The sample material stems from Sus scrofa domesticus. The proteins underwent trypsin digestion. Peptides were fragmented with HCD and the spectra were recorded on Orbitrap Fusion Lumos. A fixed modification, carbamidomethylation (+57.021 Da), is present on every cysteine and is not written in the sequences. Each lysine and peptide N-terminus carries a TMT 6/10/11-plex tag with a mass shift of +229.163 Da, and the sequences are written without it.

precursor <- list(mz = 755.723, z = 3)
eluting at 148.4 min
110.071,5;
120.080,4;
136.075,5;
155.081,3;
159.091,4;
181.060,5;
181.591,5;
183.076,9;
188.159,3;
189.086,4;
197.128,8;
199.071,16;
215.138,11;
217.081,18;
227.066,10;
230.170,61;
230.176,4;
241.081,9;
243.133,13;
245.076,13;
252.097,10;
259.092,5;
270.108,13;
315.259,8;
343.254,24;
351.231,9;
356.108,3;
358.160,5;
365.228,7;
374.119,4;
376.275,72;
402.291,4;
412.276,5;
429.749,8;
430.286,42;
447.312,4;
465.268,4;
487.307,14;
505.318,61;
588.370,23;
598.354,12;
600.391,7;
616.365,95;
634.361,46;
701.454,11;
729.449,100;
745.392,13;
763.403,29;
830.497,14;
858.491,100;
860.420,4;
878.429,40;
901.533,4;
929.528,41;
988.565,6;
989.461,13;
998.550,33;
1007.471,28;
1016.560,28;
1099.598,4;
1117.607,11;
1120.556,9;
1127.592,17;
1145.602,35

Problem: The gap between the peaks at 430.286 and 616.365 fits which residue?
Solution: The two peaks differ by 186.079; this matches tryptophan (W), residue mass 186.079.

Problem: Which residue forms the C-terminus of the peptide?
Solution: Lysine [K].

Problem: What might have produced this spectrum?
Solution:
#1 LSWLEASEIEDEEEK (0.99)

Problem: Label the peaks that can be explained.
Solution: 159.091 [imm W] | 189.086 [SE-CO internal] | 199.071 [SE-H2O internal] | 215.138 [LE-CO internal] | 217.081 [SE internal] | 227.066 [ED-H2O internal] | 230.170 [tag ion] | 241.081 [EE-H2O internal] | 243.133 [LE internal] | 245.076 [ED internal] | 259.092 [EE internal] | 315.259 [a1] | 343.254 [b1] | 356.108 [EDE-H2O internal] | 358.160 [IED internal] | 374.119 [EDE internal] | 376.275 [y1] | 402.291 [a2] | 412.276 [b2-H2O] | 430.286 [b2] | 487.307 [y2-H2O] | 505.318 [y2] | 588.370 [a3] | 598.354 [b3-H2O] | 616.365 [b3] | 634.361 [y3] | 701.454 [a4] | 729.449 [b4] | 745.392 [y4-H2O] | 763.403 [y4] | 830.497 [a5] | 858.491 [b5] | 860.420 [y5-H2O] | 878.429 [y5] | 901.533 [a6] | 929.528 [b6] | 988.565 [a7] | 989.461 [y6-H2O] | 998.550 [b7-H2O] | 1007.471 [y6] | 1016.560 [b7] | 1117.607 [a8] | 1120.556 [y7] | 1127.592 [b8-H2O] | 1145.602 [b8]

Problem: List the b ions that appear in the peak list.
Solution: b1, b2, b3, b4, b5, b6, b7 and b8.

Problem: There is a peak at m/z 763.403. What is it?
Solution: The ion observed at m/z 763.403 is y4. It represents the last 4 residues (EEEK), charge 1+.

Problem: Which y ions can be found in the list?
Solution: y1, y2, y3, y4, y5, y6 and y7.